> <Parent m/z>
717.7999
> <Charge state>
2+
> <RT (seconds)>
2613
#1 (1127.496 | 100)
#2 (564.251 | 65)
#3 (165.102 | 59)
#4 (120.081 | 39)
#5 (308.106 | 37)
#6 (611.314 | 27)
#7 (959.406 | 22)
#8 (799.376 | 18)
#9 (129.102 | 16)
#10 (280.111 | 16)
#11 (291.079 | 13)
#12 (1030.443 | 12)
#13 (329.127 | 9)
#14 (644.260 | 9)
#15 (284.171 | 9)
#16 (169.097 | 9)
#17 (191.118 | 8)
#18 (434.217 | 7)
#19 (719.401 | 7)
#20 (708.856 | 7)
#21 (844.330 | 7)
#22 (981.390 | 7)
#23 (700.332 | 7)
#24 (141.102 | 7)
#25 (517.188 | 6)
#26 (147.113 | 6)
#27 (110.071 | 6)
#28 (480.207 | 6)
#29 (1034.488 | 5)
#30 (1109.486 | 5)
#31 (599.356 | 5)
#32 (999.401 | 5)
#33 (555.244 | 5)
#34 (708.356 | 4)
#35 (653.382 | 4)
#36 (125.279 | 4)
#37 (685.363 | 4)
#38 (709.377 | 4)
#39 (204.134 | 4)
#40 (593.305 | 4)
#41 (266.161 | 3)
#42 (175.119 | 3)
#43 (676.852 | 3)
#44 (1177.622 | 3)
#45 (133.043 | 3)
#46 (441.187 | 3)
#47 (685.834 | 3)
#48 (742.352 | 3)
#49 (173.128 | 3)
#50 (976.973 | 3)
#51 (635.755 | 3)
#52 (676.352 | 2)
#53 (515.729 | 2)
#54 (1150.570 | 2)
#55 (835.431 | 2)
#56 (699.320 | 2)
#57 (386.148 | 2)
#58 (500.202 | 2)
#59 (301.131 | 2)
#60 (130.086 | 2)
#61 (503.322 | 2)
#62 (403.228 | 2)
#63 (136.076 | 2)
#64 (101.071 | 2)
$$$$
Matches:
- FC(+57.02)PAC(+57.02)GMPTEHK [99%]
Chemical formula: C60H91N17O18S3 | Matched intensity: 68% | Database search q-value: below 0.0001
Marked peaks:
- 110.071: imm. H
- 120.081: imm. F
- 129.102: y1-H2O
- 130.086: y1-NH3
- 133.043: imm. C(cam)
- 141.102: PA-CO internal
- 147.113: y1
- 169.097: PA internal
- 266.161: y2-H2O
- 280.111: a2
- 284.171: y2
- 308.106: b2
- 329.127: C(+57.02)PA internal
- 386.148: PAC(+57.02)G internal
- 480.207: y8^2
- 515.729: y9^2
- 517.188: PAC(+57.02)GM internal
- 555.244: y10-H2O^2
- 564.251: y10^2
- 593.305: y5-H2O
- 611.314: y5
- 644.260: y11^2
- 742.352: y6
- 799.376: y7
- 959.406: y8
- 1030.443: y9
- 1109.486: y10-H2O
- 1127.496: y10

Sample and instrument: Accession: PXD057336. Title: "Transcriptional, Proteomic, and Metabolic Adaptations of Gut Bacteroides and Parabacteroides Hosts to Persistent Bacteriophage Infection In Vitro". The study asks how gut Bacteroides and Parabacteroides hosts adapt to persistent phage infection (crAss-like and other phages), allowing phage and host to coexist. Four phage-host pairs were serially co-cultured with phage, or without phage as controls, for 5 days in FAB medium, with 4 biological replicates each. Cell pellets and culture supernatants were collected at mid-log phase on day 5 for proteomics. Enzyme used for proteolysis: trypsin. Fragmentation was carried out by HCD, with Orbitrap Exploris 480 as the instrument.